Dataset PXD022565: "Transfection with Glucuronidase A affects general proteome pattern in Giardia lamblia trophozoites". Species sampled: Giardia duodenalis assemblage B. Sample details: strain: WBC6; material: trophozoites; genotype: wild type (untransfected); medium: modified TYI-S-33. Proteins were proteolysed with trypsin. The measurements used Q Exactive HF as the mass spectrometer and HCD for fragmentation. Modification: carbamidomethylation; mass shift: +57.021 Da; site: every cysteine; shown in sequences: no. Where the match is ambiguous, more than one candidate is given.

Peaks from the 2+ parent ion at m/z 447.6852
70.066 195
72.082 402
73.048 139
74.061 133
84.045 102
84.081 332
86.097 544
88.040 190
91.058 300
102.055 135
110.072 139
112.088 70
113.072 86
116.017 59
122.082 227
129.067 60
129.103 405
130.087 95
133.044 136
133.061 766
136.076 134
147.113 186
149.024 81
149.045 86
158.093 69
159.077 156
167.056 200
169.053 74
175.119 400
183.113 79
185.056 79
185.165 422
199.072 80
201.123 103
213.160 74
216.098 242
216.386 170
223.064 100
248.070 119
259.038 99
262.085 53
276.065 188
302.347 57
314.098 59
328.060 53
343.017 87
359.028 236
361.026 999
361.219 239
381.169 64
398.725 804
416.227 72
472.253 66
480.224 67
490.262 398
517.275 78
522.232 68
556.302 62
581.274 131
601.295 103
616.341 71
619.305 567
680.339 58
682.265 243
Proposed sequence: DCEESVR
Estimated confidence: very strong, 99%
Calculated monoisotopic mass: 893.3549 Da
Matched intensity: 26%
Bond coverage: 4 of 6
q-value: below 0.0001
Source protein: Small glutamine-rich tetratricopeptide repeat-containing protein (QR46_4414, A0A132NNF6)
Precursor neutral mass: 893.356 Da
What each peak is:
70.066 195 unassigned
72.082 402 V immonium
73.048 139 unassigned
74.061 133 unassigned
84.045 102 E-H2O immonium
84.081 332 unassigned
86.097 544 unassigned
88.040 190 a1
91.058 300 unassigned
102.055 135 E immonium
110.072 139 unassigned
112.088 70 R-NH3 immonium
113.072 86 unassigned
116.017 59 unassigned
122.082 227 unassigned
129.067 60 unassigned
129.103 405 unassigned
130.087 95 unassigned
133.044 136 C(cam) immonium
133.061 766 unassigned
136.076 134 unassigned
147.113 186 unassigned
149.024 81 unassigned
149.045 86 unassigned
158.093 69 y1-NH3
159.077 156 unassigned
167.056 200 unassigned
169.053 74 unassigned
175.119 400 y1
183.113 79 unassigned
185.056 79 unassigned
185.165 422 unassigned
199.072 80 unassigned
201.123 103 unassigned
213.160 74 unassigned
216.098 242 unassigned
216.386 170 unassigned
223.064 100 unassigned
248.070 119 a2
259.038 99 unassigned
262.085 53 unassigned
276.065 188 b2
302.347 57 unassigned
314.098 59 unassigned
328.060 53 unassigned
343.017 87 unassigned
359.028 236 unassigned
361.026 999 unassigned
361.219 239 y3
381.169 64 y6-H2O(2+)
398.725 804 unassigned
416.227 72 unassigned
472.253 66 y4-H2O
480.224 67 unassigned
490.262 398 y4
517.275 78 unassigned
522.232 68 unassigned
556.302 62 unassigned
581.274 131 unassigned
601.295 103 y5-H2O
616.341 71 unassigned
619.305 567 y5
680.339 58 unassigned
682.265 243 unassigned